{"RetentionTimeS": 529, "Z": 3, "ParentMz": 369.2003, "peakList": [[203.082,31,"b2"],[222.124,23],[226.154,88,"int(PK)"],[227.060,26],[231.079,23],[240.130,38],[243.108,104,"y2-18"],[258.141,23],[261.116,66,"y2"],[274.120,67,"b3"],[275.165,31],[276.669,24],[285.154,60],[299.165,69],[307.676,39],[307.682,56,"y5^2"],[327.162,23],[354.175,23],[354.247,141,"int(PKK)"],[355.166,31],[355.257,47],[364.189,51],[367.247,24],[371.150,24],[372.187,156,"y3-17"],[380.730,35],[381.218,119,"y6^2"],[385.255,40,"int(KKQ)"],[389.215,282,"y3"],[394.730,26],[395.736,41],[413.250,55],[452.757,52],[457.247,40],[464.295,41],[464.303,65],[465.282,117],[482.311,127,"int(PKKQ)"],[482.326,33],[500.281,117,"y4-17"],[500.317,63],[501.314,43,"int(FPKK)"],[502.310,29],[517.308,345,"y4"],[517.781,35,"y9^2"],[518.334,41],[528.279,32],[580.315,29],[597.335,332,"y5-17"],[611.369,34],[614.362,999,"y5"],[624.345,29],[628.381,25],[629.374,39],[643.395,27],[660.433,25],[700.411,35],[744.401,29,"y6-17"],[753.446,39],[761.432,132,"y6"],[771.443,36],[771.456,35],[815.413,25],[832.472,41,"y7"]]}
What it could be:
* AMAAFPKKQN (99%)
Mods: none; Monoisotopic mass: 1104.5750 Da; Explained intensity: 67%; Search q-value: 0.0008; Protein match: Cytochrome c oxidase subunit 7A2, mitochondrial (Cox7a2, P48771); Observed mass: 1104.579 Da

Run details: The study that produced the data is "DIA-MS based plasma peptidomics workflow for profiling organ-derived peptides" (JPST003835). Taxonomy: Mus musculus. Endogenous peptide extraction from mouse plasma (6 µL equivalent) and organs (400 µg equivalent); timsTOF HT LC-MS with DDA and DIA acquisition; some liver DDA runs compare precursor charge ranges 1-5 and 2-5. Recorded for this sample: material: pancreas; extract: endogenous peptide extract. The peptides were not produced by a protease digestion step. What were the spectra measured on? timsTOF HT.